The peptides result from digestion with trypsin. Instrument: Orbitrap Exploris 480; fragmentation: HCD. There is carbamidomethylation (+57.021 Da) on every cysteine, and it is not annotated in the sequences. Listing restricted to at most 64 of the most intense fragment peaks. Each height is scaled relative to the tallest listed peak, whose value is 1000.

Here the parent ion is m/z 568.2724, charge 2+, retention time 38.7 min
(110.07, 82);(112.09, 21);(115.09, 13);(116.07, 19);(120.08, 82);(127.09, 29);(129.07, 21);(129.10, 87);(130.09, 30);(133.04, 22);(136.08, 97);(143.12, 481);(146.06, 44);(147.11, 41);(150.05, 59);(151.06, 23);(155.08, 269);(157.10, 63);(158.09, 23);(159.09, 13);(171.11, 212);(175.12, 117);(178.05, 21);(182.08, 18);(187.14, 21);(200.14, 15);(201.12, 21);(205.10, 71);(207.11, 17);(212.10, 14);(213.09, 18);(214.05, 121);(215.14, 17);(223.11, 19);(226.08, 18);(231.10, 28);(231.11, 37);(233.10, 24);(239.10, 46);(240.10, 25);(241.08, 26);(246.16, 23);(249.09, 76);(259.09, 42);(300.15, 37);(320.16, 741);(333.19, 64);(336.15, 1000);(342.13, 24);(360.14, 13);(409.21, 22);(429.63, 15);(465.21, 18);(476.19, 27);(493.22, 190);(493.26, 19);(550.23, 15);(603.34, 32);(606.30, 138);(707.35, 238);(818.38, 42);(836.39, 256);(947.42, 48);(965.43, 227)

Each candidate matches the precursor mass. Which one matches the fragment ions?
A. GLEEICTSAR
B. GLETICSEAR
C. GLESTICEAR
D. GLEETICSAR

Choice D, GLEETICSAR. Matched b and y ions: 8 for A, 6 for B, 6 for C and 10 for D.

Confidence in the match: 0.99
Peak identities:
- immonium R-NH3, 112.09
- immonium C(cam), 133.04
- a2, 143.12
- y1-NH3, 158.09
- b2, 171.11
- y1, 175.12
- y2, 246.16
- b3, 300.15
- y3, 333.19
- internal EET-H2O, 342.13
- internal EET, 360.14
- y4-NH3, 476.19
- y4, 493.22
- y5, 606.30
- y6, 707.35
- y7-H2O, 818.38
- y7, 836.39
- y8-H2O, 947.42
- y8, 965.43